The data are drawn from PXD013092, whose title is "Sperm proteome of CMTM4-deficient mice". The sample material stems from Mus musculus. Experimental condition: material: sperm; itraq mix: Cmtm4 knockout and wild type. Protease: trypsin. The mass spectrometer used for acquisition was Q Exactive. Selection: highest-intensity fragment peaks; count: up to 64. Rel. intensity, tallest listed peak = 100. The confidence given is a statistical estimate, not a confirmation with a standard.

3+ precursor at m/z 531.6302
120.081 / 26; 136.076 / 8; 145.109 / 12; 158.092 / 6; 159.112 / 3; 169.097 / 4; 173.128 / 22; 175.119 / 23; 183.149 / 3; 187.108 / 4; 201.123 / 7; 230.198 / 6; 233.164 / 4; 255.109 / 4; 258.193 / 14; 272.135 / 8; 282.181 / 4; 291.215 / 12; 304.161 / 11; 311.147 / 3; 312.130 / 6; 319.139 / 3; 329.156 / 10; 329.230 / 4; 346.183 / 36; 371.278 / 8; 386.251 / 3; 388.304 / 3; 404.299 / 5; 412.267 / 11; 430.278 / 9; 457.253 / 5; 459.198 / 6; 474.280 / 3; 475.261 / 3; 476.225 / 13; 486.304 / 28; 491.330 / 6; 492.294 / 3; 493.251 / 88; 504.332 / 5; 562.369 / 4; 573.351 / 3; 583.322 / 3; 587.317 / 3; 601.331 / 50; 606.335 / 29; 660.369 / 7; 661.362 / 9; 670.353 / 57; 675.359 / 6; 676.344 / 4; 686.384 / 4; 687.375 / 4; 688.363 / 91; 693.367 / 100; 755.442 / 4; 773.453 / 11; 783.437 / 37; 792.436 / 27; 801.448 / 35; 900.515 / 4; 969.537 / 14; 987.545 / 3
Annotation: imm F = 120.081, tag ion = 145.109, y1-NH3 = 158.092, VS-CO internal = 159.112, VS-H2O internal = 169.097, SL-CO internal = 173.128, y1 = 175.119, VS internal = 187.108, SL internal = 201.123, a1 = 230.198, b1 = 258.193, y2-NH3 = 272.135, FGN internal = 319.139, y3-NH3 = 329.156, y3 = 346.183, b2 = 371.278, y4-NH3 = 476.225, b3 = 486.304, y4 = 493.251, b4-H2O = 583.322, b4 = 601.331, y5 = 606.335, a5 = 660.369, b5-H2O = 670.353, y6-H2O = 675.359, y6-NH3 = 676.344, b5 = 688.363, y6 = 693.367, a6 = 773.453, b6-H2O = 783.437, y7 = 792.436, b6 = 801.448, b7 = 900.515, b8-H2O = 969.537, b8 = 987.545
Putative peptide: (itraq4)-LLDDSLVSLFGNR, probability 0.99
Mods: an iTRAQ 4-plex tag on the N-terminus
Calculated mass: 1591.8692 Da
Precursor mass error: -0.2 ppm
Explained intensity: 84%
Cleavages seen: 11 of 12
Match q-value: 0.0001
Organism: Mus musculus